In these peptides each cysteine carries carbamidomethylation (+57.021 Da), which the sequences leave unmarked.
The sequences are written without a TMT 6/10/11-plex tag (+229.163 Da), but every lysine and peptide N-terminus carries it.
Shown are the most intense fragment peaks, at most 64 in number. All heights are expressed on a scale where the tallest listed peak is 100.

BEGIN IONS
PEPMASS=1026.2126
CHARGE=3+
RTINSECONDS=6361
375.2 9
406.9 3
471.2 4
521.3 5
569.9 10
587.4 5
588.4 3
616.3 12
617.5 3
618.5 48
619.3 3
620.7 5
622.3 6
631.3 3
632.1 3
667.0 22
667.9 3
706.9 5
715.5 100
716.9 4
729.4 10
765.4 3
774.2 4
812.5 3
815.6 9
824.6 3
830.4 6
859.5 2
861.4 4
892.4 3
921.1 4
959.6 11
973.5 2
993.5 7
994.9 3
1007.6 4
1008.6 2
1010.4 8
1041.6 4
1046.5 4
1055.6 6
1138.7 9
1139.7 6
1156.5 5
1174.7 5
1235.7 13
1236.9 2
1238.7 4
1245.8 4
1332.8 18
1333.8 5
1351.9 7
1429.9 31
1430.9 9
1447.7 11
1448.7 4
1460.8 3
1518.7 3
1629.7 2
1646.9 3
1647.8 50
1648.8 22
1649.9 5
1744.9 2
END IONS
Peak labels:
ion	m/z
y3 +LSR	375.2
y5 +PD	587.4
y7 +PK	1041.6
y8 +P	1138.7
y8++	569.9
y9 +P	1235.7
y9++	618.5
y10 +P	1332.8
y11 +P	1429.9
b4	616.3
b5 +I	729.4
b6 +T	830.4
b7 +E	959.6
b8 +S	1046.5
b12	1447.7
b13 +A	1518.7
b14 +E	1647.8
b14++	824.6
b20++	1245.8
b22++ +PD	1351.9
b6-H2O	812.5
y10++ or b11++	667.0
b12-H2O++ or y11++	715.5
y13++ or b14-H2O++	815.6
b4 isotope	617.5
y8 isotope	1139.7
y9 isotope	1236.9
y10 isotope	1333.8
y11 isotope	1430.9
b12 isotope	1448.7
b14 isotope	1648.8
Best match: GSLEITESQSADAEPPPPPKPDLSR
How sure: very high
Calculated mass: 3075.6130 Da
Precursor mass error: +1.0 ppm
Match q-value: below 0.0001
Order taken from the database: G1-E4, Q9-D12, P19-K20, P21-D22, L23-R25

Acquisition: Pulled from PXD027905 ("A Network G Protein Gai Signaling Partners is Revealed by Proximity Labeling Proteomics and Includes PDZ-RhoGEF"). Organism of origin: Homo sapiens. Digestion of the proteins employed trypsin. The instrument in this experiment was Orbitrap Fusion; ions were fragmented by CID. Expect fragment mass errors of up to 0.5 m/z.